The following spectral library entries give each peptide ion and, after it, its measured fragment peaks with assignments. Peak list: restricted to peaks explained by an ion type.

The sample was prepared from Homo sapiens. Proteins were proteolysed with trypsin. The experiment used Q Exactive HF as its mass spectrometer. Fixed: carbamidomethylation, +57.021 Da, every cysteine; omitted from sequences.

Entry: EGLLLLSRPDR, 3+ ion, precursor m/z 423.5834
112.09; 6 <imm. R-NH3>
143.12; 13 <int GL-CO>
158.09; 3 <y1-NH3>
159.08; 6 <a2>
169.06; 9 <b2-H2O>
171.11; 5 <int GL>
173.13; 3 <int LS-CO>
175.12; 38 <y1>
187.07; 8 <b2>
199.18; 24 <int LL-CO>
201.12; 5 <int LS>
213.09; 3 <int PD>
227.18; 9 <int LL>
282.15; 3 <b3-H2O>
284.20; 2 <int GLL>
315.67; 14 <y5++>
363.21; 4 <y6-H2O++>
363.70; 4 <y6-NH3++>
372.21; 64 <y6++>
387.20; 11 <y3>
395.23; 3 <b4-H2O>
419.75; 4 <y7-H2O++>
428.76; 100 <y7++>
456.22; 2 <int SRPD>
476.29; 2 <y8-H2O++>
485.30; 61 <y8++>
541.84; 10 <y9++>
613.31; 16 <y5-NH3>
726.39; 11 <y6-NH3>
743.42; 2 <y6>
838.49; 3 <y7-H2O>
839.48; 4 <y7-NH3>
Conf.: secure

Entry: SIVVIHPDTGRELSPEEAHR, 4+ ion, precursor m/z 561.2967
110.07; 50 <imm. H>
171.15; 12 <int VV-CO>
173.13; 100 <a2>
175.12; 24 <y1>
199.14; 15 <int VV>
201.12; 36 <b2>
215.14; 13 <int EL-CO>
223.16; 6 <int IH-CO>
243.13; 9 <int EL>
251.15; 11 <int IH>
300.19; 4 <b3>
350.22; 6 <int VIH>
383.22; 6 <y3>
449.29; 5 <int VVIH>
512.26; 5 <y4>
577.61; 17 <y15+++>
615.31; 4 <y16+++>
681.35; 12 <y18+++>
691.35; 24 <y12++>
738.36; 4 <y6>
748.86; 6 <y13++>
788.88; 7 <y14-NH3++>
797.39; 94 <y14++>
865.92; 19 <y15++>
922.46; 15 <y16++>
Conf.: secure

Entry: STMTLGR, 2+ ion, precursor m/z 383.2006
112.09; 20 <imm. R-NH3>
158.09; 28 <y1-NH3>
161.09; 26 <a2>
175.12; 100 <y1>
189.09; 19 <b2>
215.12; 11 <y2-NH3>
232.14; 13 <y2>
345.23; 13 <y3>
446.27; 51 <y4>
577.32; 53 <y5>
Conf.: secure

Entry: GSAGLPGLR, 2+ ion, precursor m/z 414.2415
112.09; 8 <imm. R-NH3>
117.07; 22 <a2>
127.05; 23 <b2-H2O>
129.07; 17 <int AG>
143.12; 4 <int GL-CO>
145.06; 19 <b2>
155.08; 8 <int PG>
158.09; 14 <y1-NH3>
171.11; 4 <int GL>
175.12; 41 <y1>
198.09; 9 <b3-H2O>
216.10; 10 <b3>
255.11; 15 <b4-H2O>
273.12; 11 <b4>
288.20; 20 <y2>
333.70; 39 <y7-NH3++>
555.36; 100 <y5>
666.40; 31 <y7-NH3>
683.42; 17 <y7>
Conf.: probable

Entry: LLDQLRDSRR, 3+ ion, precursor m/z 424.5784
112.09; 12 <imm. R-NH3>
157.11; 9 <y1-H2O>
158.09; 7 <y1-NH3>
175.12; 100 <y1>
199.18; 48 <a2>
209.63; 62 <y3++>
227.18; 7 <b2>
244.09; 10 <int DQ>
267.14; 9 <y4++>
357.18; 6 <int LDQ>
401.22; 11 <y3-NH3>
418.25; 15 <y3>
456.76; 15 <y7-H2O++>
457.26; 18 <y7-NH3++>
465.77; 13 <y7++>
513.28; 13 <int DQLR>
514.28; 29 <y8-H2O++>
514.77; 36 <y8-NH3++>
523.28; 24 <y8++>
533.28; 12 <y4>
540.80; 7 <b9-NH3++>
570.82; 31 <y9-H2O++>
571.31; 44 <y9-NH3++>
579.82; 28 <y9++>
854.47; 14 <b7>
Conf.: secure